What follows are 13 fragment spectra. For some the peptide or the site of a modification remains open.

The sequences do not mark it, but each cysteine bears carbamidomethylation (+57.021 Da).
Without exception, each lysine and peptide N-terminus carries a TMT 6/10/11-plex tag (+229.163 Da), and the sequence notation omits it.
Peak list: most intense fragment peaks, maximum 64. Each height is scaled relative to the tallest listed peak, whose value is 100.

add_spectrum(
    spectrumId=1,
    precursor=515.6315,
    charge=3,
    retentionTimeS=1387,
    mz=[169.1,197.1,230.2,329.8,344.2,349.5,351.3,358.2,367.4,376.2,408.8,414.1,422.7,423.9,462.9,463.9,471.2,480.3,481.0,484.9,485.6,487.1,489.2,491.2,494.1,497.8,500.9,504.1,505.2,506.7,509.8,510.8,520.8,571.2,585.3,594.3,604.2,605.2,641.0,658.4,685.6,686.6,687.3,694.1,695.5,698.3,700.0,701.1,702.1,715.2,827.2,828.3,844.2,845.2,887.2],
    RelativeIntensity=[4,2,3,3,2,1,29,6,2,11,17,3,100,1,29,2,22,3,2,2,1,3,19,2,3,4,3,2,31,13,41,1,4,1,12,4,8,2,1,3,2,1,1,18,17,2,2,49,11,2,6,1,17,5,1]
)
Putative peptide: RASNGEPVEK [99%]
Modified residues: only the fixed ones; Chemical formula: C60[13C]8H115N17[15N]2O21; Error: +0.2 ppm; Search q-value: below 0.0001; Protein match: Migration and invasion enhancer 1 (Mien1, Q9CQ86); Neutral mass: 1543.873 Da
Fragment annotation: y1 at 376.2, y2 at 505.2, y3 at 604.2, y4 at 701.1, y4 2+ at 351.3, b4 at 658.4, b4 2+ at 329.8, b6 at 844.2, b6 2+ at 422.7, b7 2+ at 471.2, b8 2+ at 520.8, b9 2+ at 585.3, y2-H2O at 487.1, b6-NH3 at 827.2, prec-H2O 3+ at 509.8, y3 isotope at 605.2, y4 isotope at 702.1, b6-NH3 isotope at 828.3, b6 isotope at 845.2

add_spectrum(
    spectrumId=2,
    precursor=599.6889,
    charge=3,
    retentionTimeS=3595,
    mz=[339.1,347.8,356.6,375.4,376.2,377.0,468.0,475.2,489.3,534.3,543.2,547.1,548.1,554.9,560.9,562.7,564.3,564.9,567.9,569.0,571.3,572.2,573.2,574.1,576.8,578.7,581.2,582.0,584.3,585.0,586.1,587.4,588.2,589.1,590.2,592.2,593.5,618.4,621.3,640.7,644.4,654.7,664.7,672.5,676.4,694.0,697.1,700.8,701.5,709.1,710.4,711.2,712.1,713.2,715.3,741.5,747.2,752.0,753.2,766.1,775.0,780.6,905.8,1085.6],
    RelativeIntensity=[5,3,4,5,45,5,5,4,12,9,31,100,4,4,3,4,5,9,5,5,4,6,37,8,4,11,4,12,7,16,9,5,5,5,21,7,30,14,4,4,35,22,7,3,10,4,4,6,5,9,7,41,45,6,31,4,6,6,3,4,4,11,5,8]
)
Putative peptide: GPAASVPLQEELK [90%]
Modified residues: only the fixed ones; Chemical formula: C75[13C]8H139N17[15N]2O24; Error: -0.0 ppm; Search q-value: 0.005; Protein match: Microtubule cross-linking factor 1 (Mtcl1, Q3UHU5); Neutral mass: 1796.045 Da
Fragment annotation: y1 at 376.2, y2 at 489.3, y3 at 618.4, y7 at 1085.6, y7 2+ at 543.2, b10 2+ at 590.2, b11 2+ at 654.7, b12 2+ at 711.2, y7-H2O 2+ at 534.3, y1 isotope at 377.0

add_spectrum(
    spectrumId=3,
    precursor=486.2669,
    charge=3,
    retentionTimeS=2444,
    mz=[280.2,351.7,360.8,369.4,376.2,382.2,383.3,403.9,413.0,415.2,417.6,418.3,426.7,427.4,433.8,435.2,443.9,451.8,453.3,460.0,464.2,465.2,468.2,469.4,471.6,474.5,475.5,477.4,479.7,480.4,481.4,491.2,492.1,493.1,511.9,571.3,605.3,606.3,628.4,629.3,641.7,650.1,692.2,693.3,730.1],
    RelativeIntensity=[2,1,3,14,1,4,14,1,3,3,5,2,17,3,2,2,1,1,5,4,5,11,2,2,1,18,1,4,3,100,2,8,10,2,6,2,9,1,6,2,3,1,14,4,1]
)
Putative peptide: NLNGHSIGPYR [99%]
Modified residues: only the fixed ones; Chemical formula: C61[13C]4H102N19[15N]O18; Error: +0.2 ppm; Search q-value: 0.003; Protein match: Methionine aminopeptidase 2 (Metap2, O08663); Neutral mass: 1455.779 Da
Fragment annotation: y3 at 435.2, y4 at 492.1, y5 at 605.3, y6 at 692.2, y7 2+ at 415.2, b4 at 628.4, b5 2+ at 383.3, b6 2+ at 426.7, b8 2+ at 511.9, b10 2+ at 641.7, b7-H2O 2+ at 474.5, prec-H2O 3+ at 480.4, y4 isotope at 493.1, y5 isotope at 606.3, b4 isotope at 629.3, y6 isotope at 693.3

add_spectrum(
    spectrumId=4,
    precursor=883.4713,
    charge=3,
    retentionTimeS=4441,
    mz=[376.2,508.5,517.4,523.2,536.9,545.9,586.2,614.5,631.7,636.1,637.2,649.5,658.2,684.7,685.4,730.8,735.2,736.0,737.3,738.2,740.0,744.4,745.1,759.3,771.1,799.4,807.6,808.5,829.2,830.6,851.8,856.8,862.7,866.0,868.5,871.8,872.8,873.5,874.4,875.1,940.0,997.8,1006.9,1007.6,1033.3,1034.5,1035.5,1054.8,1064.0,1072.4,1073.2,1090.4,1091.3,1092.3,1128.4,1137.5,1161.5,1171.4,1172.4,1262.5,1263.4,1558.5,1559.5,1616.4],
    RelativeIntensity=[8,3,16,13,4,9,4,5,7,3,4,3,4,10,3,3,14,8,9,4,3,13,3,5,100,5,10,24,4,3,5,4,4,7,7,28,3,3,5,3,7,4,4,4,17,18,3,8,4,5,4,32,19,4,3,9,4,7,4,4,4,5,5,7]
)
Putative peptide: VEDGAGAAGDVGSATAGPAQTLFK [99%]
Modified residues: only the fixed ones; Chemical formula: C109[13C]8H188N28[15N]2O39; Error: +2.3 ppm; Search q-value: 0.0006; Protein match: Zinc finger and BTB domain containing 47 (Zbtb47, E9PZ11); Neutral mass: 2647.392 Da
Fragment annotation: y1 at 376.2, y2 at 523.2, y4 at 737.3, y7 at 1033.3, y7 2+ at 517.4, y8 at 1090.4, y8 2+ at 545.9, y9 at 1161.5, y10 at 1262.5, y10 2+ at 631.7, y16 2+ at 875.1, b7 at 829.2, b10 at 1072.4, b11 at 1171.4, b15 2+ at 744.4, b16 at 1558.5, b17 2+ at 808.5, b18 2+ at 856.8, b21 2+ at 1006.9, b23 2+ at 1137.5, b14-H2O 2+ at 684.7, b15-H2O 2+ at 735.2, b16-H2O 2+ at 771.1, b17-H2O 2+ at 799.4, b22-H2O 2+ or b22-NH3 2+ at 1054.8, y4 isotope at 738.2, b10 isotope at 1073.2, y8 isotope at 1091.3, b11 isotope at 1172.4, y10 isotope at 1263.4, b16 isotope at 1559.5

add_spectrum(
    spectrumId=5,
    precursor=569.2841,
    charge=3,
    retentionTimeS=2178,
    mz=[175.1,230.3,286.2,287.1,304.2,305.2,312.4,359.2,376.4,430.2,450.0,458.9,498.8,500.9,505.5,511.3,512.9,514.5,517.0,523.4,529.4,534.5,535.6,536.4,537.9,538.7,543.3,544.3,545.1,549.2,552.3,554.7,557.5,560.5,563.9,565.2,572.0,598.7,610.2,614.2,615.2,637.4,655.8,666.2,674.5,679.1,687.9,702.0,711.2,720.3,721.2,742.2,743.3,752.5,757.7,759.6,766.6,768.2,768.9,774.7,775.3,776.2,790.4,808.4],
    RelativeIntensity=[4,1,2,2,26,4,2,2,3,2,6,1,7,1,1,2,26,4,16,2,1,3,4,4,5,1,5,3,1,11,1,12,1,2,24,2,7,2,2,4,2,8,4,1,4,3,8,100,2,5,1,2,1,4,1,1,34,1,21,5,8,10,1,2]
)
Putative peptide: EALAQREDMEER [99%]
Modified residues: only the fixed ones; Chemical formula: C66[13C]4H117N20[15N]O26S; Error: +0.0 ppm; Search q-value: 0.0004; Protein match: Liprin-alpha-3 (Ppfia3, P60469); Neutral mass: 1704.830 Da
Fragment annotation: y1 at 175.1, y2 at 304.2, y5 at 679.1, y11 2+ at 674.5, b1 at 359.2, b3 at 543.3, b4 at 614.2, b5 at 742.2, b9 2+ at 637.4, b10 2+ at 702.0, b11 2+ at 766.6, b4 isotope at 615.2, b5 isotope at 743.3

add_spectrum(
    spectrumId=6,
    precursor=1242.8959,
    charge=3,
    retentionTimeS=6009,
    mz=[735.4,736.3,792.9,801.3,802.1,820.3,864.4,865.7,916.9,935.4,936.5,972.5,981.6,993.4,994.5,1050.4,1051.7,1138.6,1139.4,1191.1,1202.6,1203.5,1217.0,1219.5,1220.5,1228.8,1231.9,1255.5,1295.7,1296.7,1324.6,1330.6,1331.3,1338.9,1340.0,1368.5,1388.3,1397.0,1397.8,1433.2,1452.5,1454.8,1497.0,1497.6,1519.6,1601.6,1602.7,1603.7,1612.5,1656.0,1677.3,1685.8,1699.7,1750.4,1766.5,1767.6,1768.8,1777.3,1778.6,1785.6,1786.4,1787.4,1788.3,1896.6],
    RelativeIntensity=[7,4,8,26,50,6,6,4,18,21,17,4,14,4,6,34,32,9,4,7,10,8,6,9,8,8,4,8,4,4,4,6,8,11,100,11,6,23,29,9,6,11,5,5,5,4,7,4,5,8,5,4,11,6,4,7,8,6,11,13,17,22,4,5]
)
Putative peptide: TSSWEDDSWGAWEETEPREPEEEGNTSK [99%]
Modified residues: only the fixed ones; Chemical formula: C154[13C]8H234N38[15N]2O61; Error: +0.3 ppm; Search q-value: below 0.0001; Protein match: Rab3 GTPase-activating protein non-catalytic subunit (Rab3gap2, Q8BMG7); Neutral mass: 3725.666 Da
Fragment annotation: y5 at 735.4, y6 at 864.4, y7 at 993.4, y9 at 1219.5, y12 at 1601.6, y12 2+ at 801.3, y14 2+ at 916.9, y17 2+ at 1138.6, y19 3+ at 802.1, y20 2+ at 1295.7, y21 2+ at 1338.9, y22 2+ at 1397.0, b5 at 820.3, b6 at 935.4, b7 at 1050.4, b13 at 1766.5, y25-H2O 2+ at 1602.7, y19 2+ or y9-NH3 at 1202.6, y5 isotope at 736.3, y9 isotope at 1220.5

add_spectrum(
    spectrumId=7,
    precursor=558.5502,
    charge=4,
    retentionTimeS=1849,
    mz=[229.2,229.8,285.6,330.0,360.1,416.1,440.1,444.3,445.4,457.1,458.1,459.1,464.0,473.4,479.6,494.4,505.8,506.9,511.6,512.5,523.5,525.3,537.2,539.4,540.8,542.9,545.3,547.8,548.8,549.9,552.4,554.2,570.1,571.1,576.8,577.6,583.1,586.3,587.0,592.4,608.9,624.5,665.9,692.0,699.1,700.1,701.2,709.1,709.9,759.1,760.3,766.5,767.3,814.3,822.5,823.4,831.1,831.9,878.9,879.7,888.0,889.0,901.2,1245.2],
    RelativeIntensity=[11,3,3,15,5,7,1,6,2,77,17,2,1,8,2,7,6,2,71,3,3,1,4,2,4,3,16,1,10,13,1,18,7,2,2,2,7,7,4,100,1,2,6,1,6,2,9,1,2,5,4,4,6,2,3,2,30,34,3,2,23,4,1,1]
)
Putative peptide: KREDQTNSDELPGQR [99%]
Modified residues: only the fixed ones; Chemical formula: C86[13C]8H157N27[15N]2O33; Error: +0.4 ppm; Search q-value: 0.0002; Protein match: Surfeit locus protein 2 (Surf2, P09926); Neutral mass: 2230.172 Da
Fragment annotation: y3 at 360.1, y4 at 457.1, y4 2+ at 229.2, y5 at 570.1, y5 2+ at 285.6, y6 at 699.1, y7 at 814.3, b4 2+ at 494.4, b7 2+ at 665.9, b8 3+ at 473.4, b9 3+ at 511.6, b10 2+ at 831.9, b11 2+ at 888.0, b11 3+ at 592.4, b11-H2O 2+ at 878.9, y14 3+ or b10-H2O 3+ at 548.8, prec-H2O 4+ at 554.2, y4 isotope at 458.1, y5 isotope at 571.1, y6 isotope at 700.1

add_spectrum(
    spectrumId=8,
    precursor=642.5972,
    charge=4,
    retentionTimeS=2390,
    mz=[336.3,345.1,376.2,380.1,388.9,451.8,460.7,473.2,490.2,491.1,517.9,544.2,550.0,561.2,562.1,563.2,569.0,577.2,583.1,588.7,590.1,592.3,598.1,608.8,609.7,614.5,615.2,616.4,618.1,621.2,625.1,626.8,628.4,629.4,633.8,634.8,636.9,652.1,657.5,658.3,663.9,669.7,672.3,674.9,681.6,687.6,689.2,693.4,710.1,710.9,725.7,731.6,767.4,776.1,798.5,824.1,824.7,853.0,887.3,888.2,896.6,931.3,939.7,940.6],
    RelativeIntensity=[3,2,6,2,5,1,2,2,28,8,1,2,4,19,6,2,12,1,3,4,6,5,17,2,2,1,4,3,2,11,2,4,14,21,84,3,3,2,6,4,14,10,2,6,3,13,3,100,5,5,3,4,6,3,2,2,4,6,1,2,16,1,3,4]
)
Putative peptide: KQEEFDIANNGSSQANK [99%]
Modified residues: only the fixed ones; Chemical formula: C101[13C]12H182N27[15N]3O37; Error: +0.0 ppm; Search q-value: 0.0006; Neutral mass: 2566.360 Da
Fragment annotation: y1 at 376.2, y2 at 490.2, y3 at 561.2, y4 at 689.2, b9 2+ at 767.4, b11 2+ at 853.0, b12 2+ at 896.6, y2 isotope at 491.1, y3 isotope at 562.1

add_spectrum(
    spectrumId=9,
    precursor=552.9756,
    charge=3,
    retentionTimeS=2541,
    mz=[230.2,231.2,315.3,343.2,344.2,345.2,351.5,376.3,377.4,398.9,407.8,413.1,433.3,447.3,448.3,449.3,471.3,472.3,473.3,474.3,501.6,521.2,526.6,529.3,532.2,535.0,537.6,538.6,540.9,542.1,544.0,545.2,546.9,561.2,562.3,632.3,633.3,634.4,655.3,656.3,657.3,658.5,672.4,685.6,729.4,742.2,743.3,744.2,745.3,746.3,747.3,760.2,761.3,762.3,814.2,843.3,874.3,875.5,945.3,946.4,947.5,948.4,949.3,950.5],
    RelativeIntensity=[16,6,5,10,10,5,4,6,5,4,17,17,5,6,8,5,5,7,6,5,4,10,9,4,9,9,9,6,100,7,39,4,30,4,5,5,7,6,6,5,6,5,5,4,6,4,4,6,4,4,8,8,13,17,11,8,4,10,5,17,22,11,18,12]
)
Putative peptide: QSPISTPTSPGSLR [85%]
Modified residues: only the fixed ones; Chemical formula: C68[13C]4H122N19[15N]O24; Error: +0.3 ppm; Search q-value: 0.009; Protein match: Neuronal migration protein doublecortin (Dcx, O88809); Neutral mass: 1655.905 Da
Fragment annotation: y5 at 529.3, y8 at 814.2, y8 2+ at 407.8, b4 at 655.3, b8 2+ at 521.2, prec-H2O 3+ at 546.9

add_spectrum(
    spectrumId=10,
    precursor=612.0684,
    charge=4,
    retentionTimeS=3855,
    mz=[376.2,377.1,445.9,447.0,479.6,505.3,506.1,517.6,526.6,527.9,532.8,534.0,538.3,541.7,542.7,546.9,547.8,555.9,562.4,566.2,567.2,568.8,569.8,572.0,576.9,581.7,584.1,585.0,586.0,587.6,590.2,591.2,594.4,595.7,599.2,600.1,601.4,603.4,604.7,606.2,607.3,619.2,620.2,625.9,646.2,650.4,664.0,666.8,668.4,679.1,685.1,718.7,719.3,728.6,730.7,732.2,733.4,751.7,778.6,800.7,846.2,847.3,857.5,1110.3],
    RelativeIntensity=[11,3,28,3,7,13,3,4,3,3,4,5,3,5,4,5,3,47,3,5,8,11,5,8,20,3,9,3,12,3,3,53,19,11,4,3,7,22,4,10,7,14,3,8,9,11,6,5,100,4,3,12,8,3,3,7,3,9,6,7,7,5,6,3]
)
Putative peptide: FELLNYTPADYGGLHHAAAR [99%]
Modified residues: only the fixed ones; Chemical formula: C109[13C]4H166N29[15N]O31; Error: +0.2 ppm; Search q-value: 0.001; Protein match: Peptide chain release factor 1, mitochondrial (Mtrf1, Q8K126); Neutral mass: 2444.244 Da
Fragment annotation: y11 2+ at 584.1, y13 2+ at 668.4, y14 2+ at 718.7, y16 2+ at 857.5, y16 3+ at 572.0, b3 at 619.2, b6 2+ at 505.3, b7 2+ at 555.9, a3 at 591.2, b3 isotope at 620.2

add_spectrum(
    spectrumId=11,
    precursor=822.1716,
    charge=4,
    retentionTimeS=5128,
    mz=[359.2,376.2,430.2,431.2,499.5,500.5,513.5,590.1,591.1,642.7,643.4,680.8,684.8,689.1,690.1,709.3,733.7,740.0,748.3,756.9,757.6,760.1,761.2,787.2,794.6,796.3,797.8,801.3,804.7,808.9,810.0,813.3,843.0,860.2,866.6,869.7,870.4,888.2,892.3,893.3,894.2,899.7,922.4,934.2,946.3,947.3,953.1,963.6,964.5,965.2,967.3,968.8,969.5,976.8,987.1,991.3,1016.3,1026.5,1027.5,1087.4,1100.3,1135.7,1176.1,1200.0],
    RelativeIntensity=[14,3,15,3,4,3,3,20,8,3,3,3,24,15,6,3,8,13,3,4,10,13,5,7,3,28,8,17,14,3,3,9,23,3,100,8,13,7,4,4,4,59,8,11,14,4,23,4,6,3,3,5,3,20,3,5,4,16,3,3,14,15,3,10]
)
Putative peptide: SPNIDQLASHSVLFQNAFAQQAVCAPSR [99%]
Modified residues: only the fixed ones; Chemical formula: C140[13C]4H226N41[15N]O44S; Error: +0.3 ppm; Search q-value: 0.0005; Protein match: Iduronate 2-sulfatase (Ids, Q08890); Neutral mass: 3284.657 Da
Fragment annotation: y3 at 359.2, y4 at 430.2, y5 at 590.1, y6 at 689.1, y7 at 760.1, y8 at 888.2, y9 at 1016.3, y10 at 1087.4, b13 2+ at 796.3, b15 2+ at 934.2, b17 2+ at 1026.5, b19 2+ at 1135.7, b20 2+ at 1200.0, b12 2+ or y20 3+ at 740.0, b6-H2O or b22 3+ at 866.6, y8-H2O or b14 2+ at 870.4, y4 isotope at 431.2, y5 isotope at 591.1, y6 isotope at 690.1, y7 isotope at 761.2

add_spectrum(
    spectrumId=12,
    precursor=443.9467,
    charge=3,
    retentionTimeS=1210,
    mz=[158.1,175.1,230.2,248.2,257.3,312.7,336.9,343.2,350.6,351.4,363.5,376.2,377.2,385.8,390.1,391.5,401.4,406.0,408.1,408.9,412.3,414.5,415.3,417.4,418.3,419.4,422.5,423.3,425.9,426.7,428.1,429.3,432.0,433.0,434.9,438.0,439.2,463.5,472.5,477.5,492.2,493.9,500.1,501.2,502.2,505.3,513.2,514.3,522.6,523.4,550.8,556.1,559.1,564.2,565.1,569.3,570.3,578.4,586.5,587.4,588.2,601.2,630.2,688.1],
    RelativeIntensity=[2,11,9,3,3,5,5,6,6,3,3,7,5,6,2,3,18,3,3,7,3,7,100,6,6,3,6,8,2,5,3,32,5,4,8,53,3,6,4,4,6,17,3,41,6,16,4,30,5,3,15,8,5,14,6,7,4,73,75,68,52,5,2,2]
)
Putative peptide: LKESAPAR [80%]
Neutral mass: 1328.818 Da
Fragment annotation: y1 at 175.1, y5 at 501.2, b3 2+ at 415.3, b7 2+ at 578.4, prec-H2O 3+ at 438.0, y5 isotope at 502.2

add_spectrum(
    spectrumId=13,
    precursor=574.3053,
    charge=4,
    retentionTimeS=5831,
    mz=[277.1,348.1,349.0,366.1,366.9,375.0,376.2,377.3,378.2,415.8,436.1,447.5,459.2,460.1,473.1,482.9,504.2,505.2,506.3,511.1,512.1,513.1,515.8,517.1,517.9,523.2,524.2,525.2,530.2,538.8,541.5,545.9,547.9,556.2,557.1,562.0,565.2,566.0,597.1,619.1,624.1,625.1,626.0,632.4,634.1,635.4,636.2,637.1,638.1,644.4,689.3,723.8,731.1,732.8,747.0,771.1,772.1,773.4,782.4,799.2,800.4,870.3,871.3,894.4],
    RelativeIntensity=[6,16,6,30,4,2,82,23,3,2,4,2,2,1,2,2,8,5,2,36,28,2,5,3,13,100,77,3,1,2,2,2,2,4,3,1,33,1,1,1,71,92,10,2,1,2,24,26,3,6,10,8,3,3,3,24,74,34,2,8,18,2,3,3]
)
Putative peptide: DCLEFIEQLSVPEEK [90%]
Modified residues: only the fixed ones; Chemical formula: C96[13C]8H166N20[15N]2O33S; Error: +0.2 ppm; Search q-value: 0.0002; Protein match: TBC1 domain family member 23 (Tbc1d23, Q8K0F1); Neutral mass: 2293.192 Da
Fragment annotation: y1 at 376.2, y4 2+ at 366.1, y7 2+ at 515.8, y9 2+ at 644.4, b5 at 894.4, b6 2+ at 504.2, b9 2+ at 689.3, b11 2+ at 782.4, b8-H2O 2+ at 624.1, b11-H2O 2+ at 773.4, y1 isotope at 377.3

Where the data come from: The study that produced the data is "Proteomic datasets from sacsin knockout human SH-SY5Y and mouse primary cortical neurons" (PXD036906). The sample was taken from Mus musculus. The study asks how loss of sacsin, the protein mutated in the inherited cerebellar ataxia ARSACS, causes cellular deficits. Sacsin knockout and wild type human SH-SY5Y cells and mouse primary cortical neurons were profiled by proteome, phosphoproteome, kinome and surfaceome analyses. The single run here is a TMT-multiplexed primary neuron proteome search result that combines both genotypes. Proteins were cut into peptides with trypsin. The method of fragmentation was CID. Low-resolution MS/MS; allow 0.5 m/z on fragment masses.